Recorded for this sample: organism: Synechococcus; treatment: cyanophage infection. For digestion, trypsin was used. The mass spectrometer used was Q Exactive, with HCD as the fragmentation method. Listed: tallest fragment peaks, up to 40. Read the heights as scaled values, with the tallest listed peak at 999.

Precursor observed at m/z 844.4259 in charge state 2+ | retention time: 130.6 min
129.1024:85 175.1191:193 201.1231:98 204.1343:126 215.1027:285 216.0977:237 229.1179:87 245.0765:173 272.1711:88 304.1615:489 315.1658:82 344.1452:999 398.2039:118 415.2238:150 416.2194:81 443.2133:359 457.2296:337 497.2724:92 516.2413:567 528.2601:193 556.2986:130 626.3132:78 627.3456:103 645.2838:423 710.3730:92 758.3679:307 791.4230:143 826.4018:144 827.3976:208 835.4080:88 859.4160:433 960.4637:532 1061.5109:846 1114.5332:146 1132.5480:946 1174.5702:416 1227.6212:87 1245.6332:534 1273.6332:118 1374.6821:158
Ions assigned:
175.1191,y1 +R
304.1615,y2 +E
516.2413,y4 +PD
645.2838,y5 +E
758.3679,y6 +I
859.4160,y7 +T
960.4637,y8 +T
1061.5109,y9 +T
1132.5480,y10 +A
1245.6332,y11 +L
215.1027,b2 +VD
344.1452,b3 +E
443.2133,b4 +V
556.2986,b5 +L
1114.5332,y10-H2O
1227.6212,y11-H2O
710.3730,b7-H2O
201.1231,internal-EV-CO
229.1179,internal-EV
245.0765,internal-DE
457.2296,internal-DEVL
Sequences that fit: {"VDEVLATTTIEPDER": "firm, 99%"}
Calculated mass: 1686.8312 Da | Bond coverage: 12 of 14 | Precursor neutral mass: 1686.837 Da | Residues the ladder does not order: V1-D2, P12-D13
Looks chimeric with: SQVTVGENEGIESALR [z=2] - b2 216.0977, b3 315.1658, y11 1174.5702, y12 1273.6332, y13 1374.6821